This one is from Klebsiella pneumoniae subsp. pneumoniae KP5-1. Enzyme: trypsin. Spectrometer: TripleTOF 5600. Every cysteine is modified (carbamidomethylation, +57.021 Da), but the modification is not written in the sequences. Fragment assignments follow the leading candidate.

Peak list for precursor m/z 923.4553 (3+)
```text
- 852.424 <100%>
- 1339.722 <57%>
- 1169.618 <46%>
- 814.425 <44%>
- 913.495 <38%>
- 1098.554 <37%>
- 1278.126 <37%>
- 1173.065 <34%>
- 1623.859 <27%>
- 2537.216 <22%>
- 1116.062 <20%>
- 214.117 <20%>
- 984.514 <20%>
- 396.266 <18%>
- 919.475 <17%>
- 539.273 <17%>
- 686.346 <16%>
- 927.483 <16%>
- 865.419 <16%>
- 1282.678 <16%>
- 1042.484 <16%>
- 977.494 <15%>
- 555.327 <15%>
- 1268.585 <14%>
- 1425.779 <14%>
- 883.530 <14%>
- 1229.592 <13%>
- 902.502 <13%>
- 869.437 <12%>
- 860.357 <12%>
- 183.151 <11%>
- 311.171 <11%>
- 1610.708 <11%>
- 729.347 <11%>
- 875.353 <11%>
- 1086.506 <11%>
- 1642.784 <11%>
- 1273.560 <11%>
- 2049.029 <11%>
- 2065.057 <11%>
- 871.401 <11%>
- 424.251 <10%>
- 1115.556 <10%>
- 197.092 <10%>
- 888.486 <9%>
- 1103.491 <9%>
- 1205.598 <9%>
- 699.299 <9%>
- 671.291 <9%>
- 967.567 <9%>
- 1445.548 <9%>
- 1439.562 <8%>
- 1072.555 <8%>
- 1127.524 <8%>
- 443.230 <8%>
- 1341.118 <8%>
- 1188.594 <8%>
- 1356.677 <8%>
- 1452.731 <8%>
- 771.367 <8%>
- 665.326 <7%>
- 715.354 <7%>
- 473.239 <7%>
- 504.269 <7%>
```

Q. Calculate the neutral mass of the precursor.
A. Evaluating 3 × (m/z − 1.00728) gives 2767.344 Da.

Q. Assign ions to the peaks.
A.
197.092	b2-NH3
214.117	b2
311.171	b3
396.266	a4
424.251	b4
473.239	internal-PIDF
539.273	b5
555.327	y5
686.346	b6
814.425	y7
852.424	y24+++
913.495	y8
977.494	y19++
984.514	y9
1098.554	y10
1115.556	y21++
1116.062	y21++ iso1
1127.524	b10-H2O
1169.618	y11
1173.065	y22++
1229.592	y23++
1278.126	y24++
1282.678	y12
1339.722	y13
1623.859	y16
2065.057	y20-H2O
2537.216	y24-H2O

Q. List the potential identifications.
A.
#1 VNPIDFENSEGNLGLANAVMQHLASK: 0.99